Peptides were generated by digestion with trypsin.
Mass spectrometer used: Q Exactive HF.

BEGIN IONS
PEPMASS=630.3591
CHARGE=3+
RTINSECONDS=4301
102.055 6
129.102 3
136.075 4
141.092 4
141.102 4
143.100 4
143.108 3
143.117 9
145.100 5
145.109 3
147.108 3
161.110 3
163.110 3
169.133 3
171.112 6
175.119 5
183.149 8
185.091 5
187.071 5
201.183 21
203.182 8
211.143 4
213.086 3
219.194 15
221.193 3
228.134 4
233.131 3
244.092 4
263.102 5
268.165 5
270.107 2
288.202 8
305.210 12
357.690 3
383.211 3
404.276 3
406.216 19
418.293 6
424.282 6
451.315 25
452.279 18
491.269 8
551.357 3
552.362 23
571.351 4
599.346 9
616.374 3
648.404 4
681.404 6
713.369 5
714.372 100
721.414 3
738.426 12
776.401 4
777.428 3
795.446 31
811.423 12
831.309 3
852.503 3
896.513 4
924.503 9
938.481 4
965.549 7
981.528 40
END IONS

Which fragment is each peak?
m/z 102.055: imm. E
m/z 143.117: LG-CO internal
m/z 171.112: LG internal
m/z 183.149: PL-CO internal
m/z 185.091: DP-CO internal
m/z 187.071: GE internal
m/z 211.143: PL internal
m/z 213.086: DP internal
m/z 228.134: GLG internal
m/z 244.092: GGE internal
m/z 263.102: FD internal
m/z 268.165: PLG internal
m/z 305.210: intact tag
m/z 424.282: a1
m/z 451.315: y1
m/z 452.279: b1
m/z 552.362: y2
m/z 571.351: a2
m/z 599.346: b2
m/z 681.404: y3
m/z 714.372: b3
m/z 738.426: y4
m/z 777.428: y5-H2O
m/z 795.446: y5
m/z 811.423: b4
m/z 896.513: a5
m/z 924.503: b5
m/z 965.549: y7
m/z 981.528: b6

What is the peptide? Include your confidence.
1. (itraq8)-FFDPLGLGGETK(itraq8): confident, 99%